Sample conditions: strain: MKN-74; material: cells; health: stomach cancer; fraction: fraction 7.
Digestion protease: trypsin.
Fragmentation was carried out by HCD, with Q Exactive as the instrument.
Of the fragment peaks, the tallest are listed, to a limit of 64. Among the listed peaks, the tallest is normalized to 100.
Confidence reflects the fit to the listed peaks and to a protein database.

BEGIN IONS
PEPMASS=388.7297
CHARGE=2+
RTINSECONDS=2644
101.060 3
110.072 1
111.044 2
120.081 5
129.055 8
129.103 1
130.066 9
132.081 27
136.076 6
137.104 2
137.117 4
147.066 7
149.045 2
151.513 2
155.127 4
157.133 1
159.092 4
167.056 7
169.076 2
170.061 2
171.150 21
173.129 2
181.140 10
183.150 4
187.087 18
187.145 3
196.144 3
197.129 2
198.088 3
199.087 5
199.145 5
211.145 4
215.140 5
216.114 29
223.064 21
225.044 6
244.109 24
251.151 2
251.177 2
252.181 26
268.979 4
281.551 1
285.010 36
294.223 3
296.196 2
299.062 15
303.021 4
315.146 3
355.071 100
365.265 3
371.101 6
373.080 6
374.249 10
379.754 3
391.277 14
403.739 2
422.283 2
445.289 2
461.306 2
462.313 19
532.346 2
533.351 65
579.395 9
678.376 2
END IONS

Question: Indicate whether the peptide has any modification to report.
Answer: Yes, the peptide bears a heavy SILAC label on R7.

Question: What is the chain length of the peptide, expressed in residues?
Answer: Residue count: 7.

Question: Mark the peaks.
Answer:
- 181.140: y1
- 294.223: y2
- 391.277: y3
- 462.313: y4
- 533.351: y5
- 244.109: b2
- 315.146: b3
- 374.249: y3-NH3
- 445.289: y4-NH3
- 216.114: a2
- 159.092: immonium W

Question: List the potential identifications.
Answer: GWAAPIR(+6)
Assignment confidence: 0.99